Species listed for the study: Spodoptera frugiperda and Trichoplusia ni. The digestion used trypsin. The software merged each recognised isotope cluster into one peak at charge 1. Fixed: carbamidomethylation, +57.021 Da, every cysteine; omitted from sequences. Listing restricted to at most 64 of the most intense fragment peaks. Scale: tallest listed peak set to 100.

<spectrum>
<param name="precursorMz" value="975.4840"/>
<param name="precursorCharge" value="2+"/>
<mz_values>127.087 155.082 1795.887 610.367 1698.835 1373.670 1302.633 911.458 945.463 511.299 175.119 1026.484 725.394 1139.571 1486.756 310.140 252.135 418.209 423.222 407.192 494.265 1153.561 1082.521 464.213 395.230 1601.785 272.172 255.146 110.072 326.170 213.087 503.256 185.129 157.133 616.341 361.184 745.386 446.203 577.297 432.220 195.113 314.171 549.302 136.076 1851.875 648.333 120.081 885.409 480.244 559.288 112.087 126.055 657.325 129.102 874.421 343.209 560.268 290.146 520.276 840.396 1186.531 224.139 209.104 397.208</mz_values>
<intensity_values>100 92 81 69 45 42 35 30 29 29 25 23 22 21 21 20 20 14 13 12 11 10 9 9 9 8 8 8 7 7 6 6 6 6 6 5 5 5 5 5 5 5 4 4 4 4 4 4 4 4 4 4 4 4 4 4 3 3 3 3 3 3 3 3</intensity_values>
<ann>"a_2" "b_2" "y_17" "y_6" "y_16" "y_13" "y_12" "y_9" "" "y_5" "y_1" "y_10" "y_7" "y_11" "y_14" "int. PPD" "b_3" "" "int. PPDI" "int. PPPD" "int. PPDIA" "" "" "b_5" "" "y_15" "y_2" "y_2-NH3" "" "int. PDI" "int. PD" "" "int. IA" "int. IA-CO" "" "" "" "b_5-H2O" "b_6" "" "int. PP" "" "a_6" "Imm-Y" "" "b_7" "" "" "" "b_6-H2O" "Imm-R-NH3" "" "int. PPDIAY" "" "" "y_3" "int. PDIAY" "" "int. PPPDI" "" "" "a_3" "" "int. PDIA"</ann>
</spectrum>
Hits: {"GPPPDIAYIDADDVPAAPR": 0.99}
Modifications: none
Molecular formula: C87H132N22O29
Monoisotopic mass: 1948.9531 Da
Precursor error: +0.2 ppm
Cleavages seen: 15 of 18
Protein match: Calcium-transporting ATPase (SFRICE_007109, A0A2H1W8X0)
Residues: 1157-1175
Protein's organism: Spodoptera frugiperda
Neutral mass: 1948.953 Da
Order taken from the database: G1-P2, A11-D12, P15-A16